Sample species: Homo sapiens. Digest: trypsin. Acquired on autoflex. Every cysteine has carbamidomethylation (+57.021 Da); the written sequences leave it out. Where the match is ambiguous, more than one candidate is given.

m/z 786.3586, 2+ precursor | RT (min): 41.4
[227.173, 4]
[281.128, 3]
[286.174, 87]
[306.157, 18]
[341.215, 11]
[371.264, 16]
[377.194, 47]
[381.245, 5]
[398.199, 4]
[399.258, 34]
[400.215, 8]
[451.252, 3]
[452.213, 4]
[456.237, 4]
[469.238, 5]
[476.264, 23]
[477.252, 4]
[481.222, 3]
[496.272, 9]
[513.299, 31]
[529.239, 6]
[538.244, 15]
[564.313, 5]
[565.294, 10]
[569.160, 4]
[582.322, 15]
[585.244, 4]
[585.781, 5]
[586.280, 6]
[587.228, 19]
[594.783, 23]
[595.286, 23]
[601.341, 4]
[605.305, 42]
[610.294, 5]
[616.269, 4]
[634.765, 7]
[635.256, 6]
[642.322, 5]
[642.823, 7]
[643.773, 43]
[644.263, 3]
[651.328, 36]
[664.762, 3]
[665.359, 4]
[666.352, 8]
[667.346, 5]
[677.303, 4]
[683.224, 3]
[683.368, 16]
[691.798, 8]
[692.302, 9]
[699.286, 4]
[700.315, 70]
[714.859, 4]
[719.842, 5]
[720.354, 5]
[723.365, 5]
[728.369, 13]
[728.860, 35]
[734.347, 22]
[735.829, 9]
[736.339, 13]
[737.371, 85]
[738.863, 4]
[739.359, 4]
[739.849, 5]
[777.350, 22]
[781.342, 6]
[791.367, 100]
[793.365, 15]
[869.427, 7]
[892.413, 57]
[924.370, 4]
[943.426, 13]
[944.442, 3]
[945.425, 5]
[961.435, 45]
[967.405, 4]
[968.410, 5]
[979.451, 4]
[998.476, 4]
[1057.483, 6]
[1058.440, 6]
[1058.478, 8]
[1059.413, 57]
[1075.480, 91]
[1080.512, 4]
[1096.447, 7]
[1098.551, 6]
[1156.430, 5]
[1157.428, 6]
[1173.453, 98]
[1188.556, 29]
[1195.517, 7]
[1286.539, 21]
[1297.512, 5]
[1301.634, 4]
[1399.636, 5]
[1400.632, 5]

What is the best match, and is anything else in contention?
- TALINS[Phospho]TGEEVAMR - 99%

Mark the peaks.
306.157 = y2, 377.194 = y3, 476.264 = y4, 605.305 = y5, 734.347 = y6, 791.367 = y7, 892.413 = y8, 1059.413 = y9, 1173.453 = y10, 587.228 = y10^2, 1286.539 = y11, 643.773 = y11^2, 700.315 = y12^2, 735.829 = y13^2, 286.174 = b3, 399.258 = b4, 513.299 = b5, 781.342 = b7, 967.405 = b9, 1096.447 = b10, 1195.517 = b11, 961.435 = y9-H3PO4, 481.222 = y9-H3PO4^2, 1075.480 = y10-H3PO4, 1156.430 = y10-NH3, 538.244 = y10-H3PO4^2, 1188.556 = y11-H3PO4, 594.783 = y11-H3PO4^2, 634.765 = y11-H2O^2, 635.256 = y11-NH3^2, 1301.634 = y12-H3PO4, 651.328 = y12-H3PO4^2, 691.798 = y12-NH3^2, 381.245 = b4-H2O, 496.272 = b5-NH3, 582.322 = b6-H3PO4, 683.368 = b7-H3PO4, 869.427 = b9-H3PO4, 998.476 = b10-H3PO4, 371.264 = a4, 737.371 = prec-H3PO4^2, 777.350 = prec-H2O^2, 227.173 = int. LI, 341.215 = int. LIN, 595.286 = y11-H3PO4^2 iso1, 692.302 = y12-NH3^2 iso1, 1157.428 = y10-NH3 iso1

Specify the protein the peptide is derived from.
Prelamin-A/C (LMNA, P02545), residues 528 to 541.

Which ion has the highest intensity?
The identity of the m/z 791.367 peak is y7: the last 7 residues (GEEVAMR), charge 1+.